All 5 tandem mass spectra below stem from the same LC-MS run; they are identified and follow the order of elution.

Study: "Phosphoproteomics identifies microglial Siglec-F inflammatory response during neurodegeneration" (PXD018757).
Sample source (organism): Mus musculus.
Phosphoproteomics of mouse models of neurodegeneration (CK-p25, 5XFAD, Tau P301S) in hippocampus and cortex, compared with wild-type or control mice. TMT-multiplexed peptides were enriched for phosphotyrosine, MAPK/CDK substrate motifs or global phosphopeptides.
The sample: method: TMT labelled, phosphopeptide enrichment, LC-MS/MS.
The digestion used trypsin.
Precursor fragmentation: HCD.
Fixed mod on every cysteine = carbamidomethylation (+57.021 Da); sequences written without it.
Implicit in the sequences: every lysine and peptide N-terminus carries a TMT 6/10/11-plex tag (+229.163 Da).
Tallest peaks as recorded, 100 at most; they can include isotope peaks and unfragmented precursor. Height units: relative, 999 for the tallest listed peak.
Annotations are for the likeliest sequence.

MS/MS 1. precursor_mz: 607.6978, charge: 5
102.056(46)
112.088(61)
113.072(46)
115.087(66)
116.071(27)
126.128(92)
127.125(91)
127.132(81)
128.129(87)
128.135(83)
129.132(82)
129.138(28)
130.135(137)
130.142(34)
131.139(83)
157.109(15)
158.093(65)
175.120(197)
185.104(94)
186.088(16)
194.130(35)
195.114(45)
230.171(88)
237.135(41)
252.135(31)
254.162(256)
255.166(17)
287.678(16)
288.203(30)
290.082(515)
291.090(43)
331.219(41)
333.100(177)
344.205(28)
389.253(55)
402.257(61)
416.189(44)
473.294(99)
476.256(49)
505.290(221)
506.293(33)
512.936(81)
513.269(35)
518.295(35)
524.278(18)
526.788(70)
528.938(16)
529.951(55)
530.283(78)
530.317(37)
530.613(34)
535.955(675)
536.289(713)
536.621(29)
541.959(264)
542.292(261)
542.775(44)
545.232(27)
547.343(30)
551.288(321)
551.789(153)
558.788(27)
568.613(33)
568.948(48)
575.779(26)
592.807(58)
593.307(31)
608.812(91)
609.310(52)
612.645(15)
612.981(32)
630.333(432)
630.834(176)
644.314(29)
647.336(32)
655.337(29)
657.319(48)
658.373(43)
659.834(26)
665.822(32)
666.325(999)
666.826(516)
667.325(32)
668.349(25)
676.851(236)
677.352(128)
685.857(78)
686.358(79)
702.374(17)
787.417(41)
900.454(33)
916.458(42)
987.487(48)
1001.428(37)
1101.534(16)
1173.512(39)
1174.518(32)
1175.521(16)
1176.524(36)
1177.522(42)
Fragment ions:
y_1 175.120
y_2 288.203
y_3 389.253
y_4 518.295
y_5 647.336
y_10++ 551.288
y_15+++ 568.613
b_1 331.219
b_2 402.257
b_3 473.294
b_4 530.317
b_5 658.373
b_6 787.417
b_7 916.458
b_11++ 666.325
b_13+++ 528.938
y_1-H2O 157.109
y_1-NH3 158.093
y_8-NH3 900.454
y_9-NH3 987.487
y_10-NH3++ 542.775
y_11-H3PO4++ 592.807
y_13-H3PO4++ 676.851
b_11-H2O++ 657.319
int SGRD 416.189
Imm-E 102.056
Imm-R-NH3 112.088
intact tag 230.171
reporter ion 126.128
reporter ion 127.125
reporter ion 127.132
reporter ion 128.129
reporter ion 128.135
reporter ion 129.132
reporter ion 129.138
reporter ion 130.135
reporter ion 130.142
reporter ion 131.139
y_10++ iso1 551.789
y_15+++ iso1 568.948
y_11-H3PO4++ iso1 593.307
b_11++ iso1 666.826
b_11++ iso2 667.325
y_13-H3PO4++ iso1 677.352
Proposed sequence: TAAGQEESGRDPRPAT[Phospho]PSGGREETLR (confident)
Molecular formula: C117[13C]4H202N40[15N]O48P | Precursor error: +1.9 ppm | Explained intensity: 45% | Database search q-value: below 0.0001

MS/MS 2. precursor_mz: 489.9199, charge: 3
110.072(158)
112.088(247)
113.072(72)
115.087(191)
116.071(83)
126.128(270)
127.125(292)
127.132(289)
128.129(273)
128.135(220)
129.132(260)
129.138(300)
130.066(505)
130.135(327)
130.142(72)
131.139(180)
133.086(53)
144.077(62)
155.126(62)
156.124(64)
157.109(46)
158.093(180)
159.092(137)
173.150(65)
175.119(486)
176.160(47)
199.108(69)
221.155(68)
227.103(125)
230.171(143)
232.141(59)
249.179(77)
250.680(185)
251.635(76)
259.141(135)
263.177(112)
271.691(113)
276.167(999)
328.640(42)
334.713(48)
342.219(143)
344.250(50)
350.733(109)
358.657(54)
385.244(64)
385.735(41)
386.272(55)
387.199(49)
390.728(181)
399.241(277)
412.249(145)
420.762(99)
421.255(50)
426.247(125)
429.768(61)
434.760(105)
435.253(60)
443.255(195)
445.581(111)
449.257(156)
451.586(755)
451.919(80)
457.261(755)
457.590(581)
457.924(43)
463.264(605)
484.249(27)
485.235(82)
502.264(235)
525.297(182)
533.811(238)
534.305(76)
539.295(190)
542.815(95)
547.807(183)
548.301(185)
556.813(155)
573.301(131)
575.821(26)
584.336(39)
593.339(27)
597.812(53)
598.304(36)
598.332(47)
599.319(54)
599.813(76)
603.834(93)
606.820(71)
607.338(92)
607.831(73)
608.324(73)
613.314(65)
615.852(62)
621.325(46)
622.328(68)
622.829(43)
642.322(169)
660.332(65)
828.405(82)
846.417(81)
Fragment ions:
y_1 175.119
y_2 276.167
y_4 502.264
y_4++ 251.635
y_5 573.301
b_1 386.272
b_2++ 271.691
y_1-H2O 157.109
y_1-NH3 158.093
y_2-NH3 259.141
y_3-H2O 387.199
y_4-NH3 485.235
y_6-H3PO4 642.322
y_7-H3PO4 828.405
b_2-NH3++ 263.177
b_4-H3PO4++ 399.241
b_5-H3PO4++ 434.760
b_7-H3PO4++ 547.807
b_8-H3PO4++ 598.332
parent-H3PO4+++ 457.261
parent-NH3+++ 484.249
Imm-R-NH3 112.088
Imm-W 159.092
intact tag 230.171
reporter ion 126.128
reporter ion 127.125
reporter ion 127.132
reporter ion 128.129
reporter ion 128.135
reporter ion 129.132
reporter ion 129.138
reporter ion 130.135
reporter ion 130.142
reporter ion 131.139
Proposed sequence: RRWS[Phospho]APETR (confident)
Molecular formula: C57[13C]4H100N20[15N]O19P | Precursor error: +2.2 ppm | Explained intensity: 48% | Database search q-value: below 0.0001

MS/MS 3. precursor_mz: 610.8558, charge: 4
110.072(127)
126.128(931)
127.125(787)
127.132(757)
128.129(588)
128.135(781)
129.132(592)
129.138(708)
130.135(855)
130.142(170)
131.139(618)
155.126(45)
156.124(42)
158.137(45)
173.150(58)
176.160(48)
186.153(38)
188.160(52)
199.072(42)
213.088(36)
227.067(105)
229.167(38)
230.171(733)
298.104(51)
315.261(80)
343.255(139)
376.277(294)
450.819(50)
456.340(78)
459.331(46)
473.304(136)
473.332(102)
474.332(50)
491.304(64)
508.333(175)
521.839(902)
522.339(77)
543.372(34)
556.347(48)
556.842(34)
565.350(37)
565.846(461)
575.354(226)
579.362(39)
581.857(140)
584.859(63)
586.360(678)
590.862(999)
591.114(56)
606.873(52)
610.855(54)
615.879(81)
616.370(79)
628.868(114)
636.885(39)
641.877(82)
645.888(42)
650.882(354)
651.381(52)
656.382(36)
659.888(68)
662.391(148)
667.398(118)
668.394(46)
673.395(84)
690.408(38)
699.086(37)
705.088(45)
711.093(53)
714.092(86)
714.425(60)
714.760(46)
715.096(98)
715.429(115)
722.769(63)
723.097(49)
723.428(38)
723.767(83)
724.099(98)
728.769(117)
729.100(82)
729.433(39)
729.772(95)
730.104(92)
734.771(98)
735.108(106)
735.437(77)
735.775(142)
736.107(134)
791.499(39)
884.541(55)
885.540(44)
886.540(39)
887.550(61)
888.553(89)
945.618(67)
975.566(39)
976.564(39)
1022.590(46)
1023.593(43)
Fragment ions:
y_1 376.277
y_2 491.304
y_4 945.618
y_5++ 521.839
b_1 343.255
b_2 456.340
b_3 543.372
b_4++ 450.819
b_5++ 508.333
b_6++ 565.846
b_7++ 616.370
y_6-H3PO4++ 556.347
y_7-H3PO4++ 606.873
b_8-H3PO4++ 650.882
a_1 315.261
parent-H3PO4++++ 586.360
parent++++ 610.855
int PPKD 667.398
intact tag 230.171
reporter ion 126.128
reporter ion 127.125
reporter ion 127.132
reporter ion 128.129
reporter ion 128.135
reporter ion 129.132
reporter ion 129.138
reporter ion 130.135
reporter ion 130.142
reporter ion 131.139
y_5++ iso1 522.339
b_8-H3PO4++ iso1 651.381
Proposed sequence: LLSKDDTS[Phospho]PPKDK (confident)
Molecular formula: C94[13C]16H187N20[15N]4O34P | Precursor error: +5.9 ppm | Explained intensity: 66% | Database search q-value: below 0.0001

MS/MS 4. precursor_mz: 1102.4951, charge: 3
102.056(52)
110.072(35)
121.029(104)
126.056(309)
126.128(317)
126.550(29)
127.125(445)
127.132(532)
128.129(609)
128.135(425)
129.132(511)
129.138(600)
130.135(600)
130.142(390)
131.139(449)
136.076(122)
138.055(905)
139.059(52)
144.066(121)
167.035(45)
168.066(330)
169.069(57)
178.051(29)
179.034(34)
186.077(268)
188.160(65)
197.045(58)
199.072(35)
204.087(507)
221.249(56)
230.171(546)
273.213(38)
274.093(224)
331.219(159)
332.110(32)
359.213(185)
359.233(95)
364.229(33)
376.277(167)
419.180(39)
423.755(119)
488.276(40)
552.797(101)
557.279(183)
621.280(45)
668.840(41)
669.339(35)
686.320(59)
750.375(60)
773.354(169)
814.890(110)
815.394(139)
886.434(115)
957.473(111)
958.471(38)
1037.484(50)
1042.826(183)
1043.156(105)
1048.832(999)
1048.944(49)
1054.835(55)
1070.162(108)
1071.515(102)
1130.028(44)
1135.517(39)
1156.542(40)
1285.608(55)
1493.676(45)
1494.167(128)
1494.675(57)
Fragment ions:
y_1 376.277
y_4++ 359.233
y_5++ 423.755
y_6++ 488.276
y_7++ 552.797
b_1 359.213
b_3 621.280
b_8 1135.517
y_9-H3PO4++ 668.840
y_10-H3PO4++ 750.375
y_11-H3PO4++ 814.890
b_3-CH4SO 557.279
b_4-CH4SO 686.320
b_5-CH4SO 773.354
b_6-CH4SO 886.434
b_7-CH4SO 957.473
b_8-CH4SO 1071.515
a_1 331.219
Imm-E 102.056
Imm-Y 136.076
intact tag 230.171
reporter ion 126.128
reporter ion 127.125
reporter ion 127.132
reporter ion 128.129
reporter ion 128.135
reporter ion 129.132
reporter ion 129.138
reporter ion 130.135
reporter ion 130.142
reporter ion 131.139
y_9-H3PO4++ iso1 669.339
y_11-H3PO4++ iso1 815.394
b_7-CH4SO iso1 958.471
Proposed sequence: EM[Oxidation]DESLANLSEDEYYS[Phospho]EEERNAK (confident)
Molecular formula: C129[13C]8H212N31[15N]2O57PS | Precursor error: +7.9 ppm | Explained intensity: 59%

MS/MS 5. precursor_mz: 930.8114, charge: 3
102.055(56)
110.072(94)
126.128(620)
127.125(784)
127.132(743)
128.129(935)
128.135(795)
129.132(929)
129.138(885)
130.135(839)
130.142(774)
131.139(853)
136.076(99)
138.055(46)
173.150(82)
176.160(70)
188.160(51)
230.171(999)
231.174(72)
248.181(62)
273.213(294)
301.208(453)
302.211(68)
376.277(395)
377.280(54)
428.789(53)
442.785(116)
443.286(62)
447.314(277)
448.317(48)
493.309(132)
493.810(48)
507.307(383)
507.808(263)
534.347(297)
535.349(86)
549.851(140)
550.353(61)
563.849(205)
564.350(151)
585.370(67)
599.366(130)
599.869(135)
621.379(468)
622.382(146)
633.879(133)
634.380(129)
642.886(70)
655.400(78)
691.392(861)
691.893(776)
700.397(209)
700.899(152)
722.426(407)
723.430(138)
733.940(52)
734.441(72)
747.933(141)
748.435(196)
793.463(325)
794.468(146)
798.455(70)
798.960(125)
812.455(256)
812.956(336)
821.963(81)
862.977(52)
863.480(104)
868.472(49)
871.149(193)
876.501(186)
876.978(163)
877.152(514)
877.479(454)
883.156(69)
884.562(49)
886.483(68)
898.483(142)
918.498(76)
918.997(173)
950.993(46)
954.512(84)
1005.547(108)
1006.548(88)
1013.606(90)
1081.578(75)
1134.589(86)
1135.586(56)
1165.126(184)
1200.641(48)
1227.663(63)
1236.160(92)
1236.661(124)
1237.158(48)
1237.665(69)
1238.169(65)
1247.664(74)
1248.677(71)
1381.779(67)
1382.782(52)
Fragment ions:
y_1 376.277
y_2 447.314
y_3 534.347
y_4 621.379
y_5 722.426
y_6 793.463
b_1 301.208
b_4 884.562
b_4++ 442.785
b_5 1013.606
b_5++ 507.307
b_6++ 563.849
b_7++ 599.366
y_7-CH4SO 876.501
y_8-CH4SO 1005.547
y_9-CH4SO 1134.589
y_10-CH4SO 1247.664
b_8-H3PO4++ 633.879
b_9-H3PO4 1381.779
b_9-H3PO4++ 691.392
b_10-H3PO4++ 747.933
b_11-H3PO4++ 812.455
b_12-H3PO4++ 876.978
a_1 273.213
Imm-E 102.055
intact tag 230.171
reporter ion 126.128
reporter ion 127.125
reporter ion 127.132
reporter ion 128.129
reporter ion 128.135
reporter ion 129.132
reporter ion 129.138
reporter ion 130.135
reporter ion 130.142
reporter ion 131.139
intact tag iso1 231.174
b_1 iso1 302.211
y_1 iso1 377.280
b_4++ iso1 443.286
y_2 iso1 448.317
b_5++ iso1 507.808
y_3 iso1 535.349
b_6++ iso1 564.350
b_7++ iso1 599.869
y_4 iso1 622.382
b_8-H3PO4++ iso1 634.380
b_9-H3PO4++ iso1 691.893
y_5 iso1 723.430
b_10-H3PO4++ iso1 748.435
y_6 iso1 794.468
b_11-H3PO4++ iso1 812.956
y_8-CH4SO iso1 1006.548
y_9-CH4SO iso1 1135.586
y_10-CH4SO iso1 1248.677
b_9-H3PO4 iso1 1382.782
Proposed sequence: APKEELAS[Phospho]DLEEM[Oxidation]ATSSAK (confident)
Molecular formula: C107[13C]12H200N24[15N]3O44PS | Precursor error: +3.9 ppm | Explained intensity: 79%